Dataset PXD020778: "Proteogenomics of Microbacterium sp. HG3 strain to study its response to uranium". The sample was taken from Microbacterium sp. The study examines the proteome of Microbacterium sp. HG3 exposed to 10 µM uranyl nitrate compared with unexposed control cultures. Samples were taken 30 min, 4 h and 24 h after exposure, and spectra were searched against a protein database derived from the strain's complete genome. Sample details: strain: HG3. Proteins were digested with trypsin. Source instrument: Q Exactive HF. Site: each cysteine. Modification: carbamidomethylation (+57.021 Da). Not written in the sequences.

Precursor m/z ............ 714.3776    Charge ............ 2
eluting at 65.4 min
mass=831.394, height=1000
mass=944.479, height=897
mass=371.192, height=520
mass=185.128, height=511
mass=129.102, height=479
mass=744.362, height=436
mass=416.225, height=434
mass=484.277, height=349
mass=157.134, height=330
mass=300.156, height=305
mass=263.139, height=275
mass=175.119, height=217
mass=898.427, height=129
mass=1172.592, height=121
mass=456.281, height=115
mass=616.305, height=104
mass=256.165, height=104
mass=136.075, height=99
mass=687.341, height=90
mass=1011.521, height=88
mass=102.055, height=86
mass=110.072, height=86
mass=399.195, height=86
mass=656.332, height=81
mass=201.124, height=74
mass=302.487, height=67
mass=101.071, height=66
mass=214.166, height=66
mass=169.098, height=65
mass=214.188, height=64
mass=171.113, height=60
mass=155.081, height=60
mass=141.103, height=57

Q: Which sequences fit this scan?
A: ALADIISGAAEPSGR
Confidence in the match: near certain, 99%

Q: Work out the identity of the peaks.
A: 102.06 -> imm E, 157.13 -> a2, 175.12 -> y1, 185.13 -> b2, 201.12 -> IS internal, 256.17 -> b3, 300.16 -> LAD internal, 371.19 -> b4, 399.20 -> y4-NH3, 416.23 -> y4, 456.28 -> a5, 484.28 -> b5, 616.31 -> y6, 687.34 -> y7, 744.36 -> y8, 831.39 -> y9, 944.48 -> y10, 1172.59 -> y12